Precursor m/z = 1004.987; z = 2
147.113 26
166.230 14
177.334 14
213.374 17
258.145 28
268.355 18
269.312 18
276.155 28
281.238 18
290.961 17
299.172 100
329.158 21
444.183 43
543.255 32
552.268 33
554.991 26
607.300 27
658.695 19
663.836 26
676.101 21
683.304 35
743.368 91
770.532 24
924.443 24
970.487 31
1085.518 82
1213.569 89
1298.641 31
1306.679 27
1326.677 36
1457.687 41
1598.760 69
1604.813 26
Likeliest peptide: RGDDVTVQVDQIMFEEK 99%
Modified residues: none | Elemental formula: C85H137N23O31S | Theoretical neutral mass: 2007.9572 Da | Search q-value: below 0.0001 | Species: Bdellovibrio bacteriovorus | Neutral mass: 2007.959 Da
Fragment matches:
147.113 26 y1
166.230 14 unknown
177.334 14 unknown
213.374 17 unknown
258.145 28 y2-H2O
268.355 18 unknown
269.312 18 unknown
276.155 28 y2
281.238 18 unknown
290.961 17 unknown
299.172 100 unknown
329.158 21 b3
444.183 43 b4
543.255 32 b5
552.268 33 y4
554.991 26 unknown
607.300 27 b11++
658.695 19 unknown
663.836 26 b12++
676.101 21 unknown
683.304 35 y5
743.368 91 b7
770.532 24 unknown
924.443 24 y7
970.487 31 b9
1085.518 82 b10
1213.569 89 b11
1298.641 31 unknown
1306.679 27 unknown
1326.677 36 b12
1457.687 41 b13
1598.760 69 unknown
1604.813 26 unknown

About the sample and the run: Sample details: organism: Bdellovibrio bacteriovorus; material: cells; extract: whole cell extract; method: Q Exactive, HCD, 120 min gradient. Protein cleavage by trypsin. The fragmentation method was HCD.